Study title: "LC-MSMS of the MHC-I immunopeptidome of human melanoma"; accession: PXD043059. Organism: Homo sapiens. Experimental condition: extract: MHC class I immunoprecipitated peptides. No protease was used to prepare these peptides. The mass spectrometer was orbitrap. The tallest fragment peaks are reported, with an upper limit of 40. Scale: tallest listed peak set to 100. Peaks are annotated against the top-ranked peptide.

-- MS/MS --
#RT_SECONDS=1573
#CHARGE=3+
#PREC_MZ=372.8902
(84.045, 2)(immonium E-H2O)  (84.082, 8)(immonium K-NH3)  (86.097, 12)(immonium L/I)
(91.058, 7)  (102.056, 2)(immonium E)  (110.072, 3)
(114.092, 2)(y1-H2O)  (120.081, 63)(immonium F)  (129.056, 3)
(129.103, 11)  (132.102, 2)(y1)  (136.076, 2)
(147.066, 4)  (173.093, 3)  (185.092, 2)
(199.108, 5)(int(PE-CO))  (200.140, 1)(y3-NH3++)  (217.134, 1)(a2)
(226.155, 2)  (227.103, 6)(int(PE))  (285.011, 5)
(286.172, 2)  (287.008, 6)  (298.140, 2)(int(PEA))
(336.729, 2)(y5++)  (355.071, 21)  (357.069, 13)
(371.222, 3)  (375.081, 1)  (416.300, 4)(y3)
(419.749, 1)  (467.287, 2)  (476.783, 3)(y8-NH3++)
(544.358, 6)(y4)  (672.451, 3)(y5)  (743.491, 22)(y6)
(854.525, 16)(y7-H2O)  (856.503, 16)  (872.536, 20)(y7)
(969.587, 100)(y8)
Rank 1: FPEAKQKRL (confidence 99%)
PTMs: none | Molecular formula: C51H85N15O13 | Theoretical neutral mass: 1115.6451 Da | Precursor mass error: +3.3 ppm | Explained intensity: 73% | Taxon: Homo sapiens | Measured neutral mass: 1115.649 Da | Residues whose order the peaks leave open: K7-R8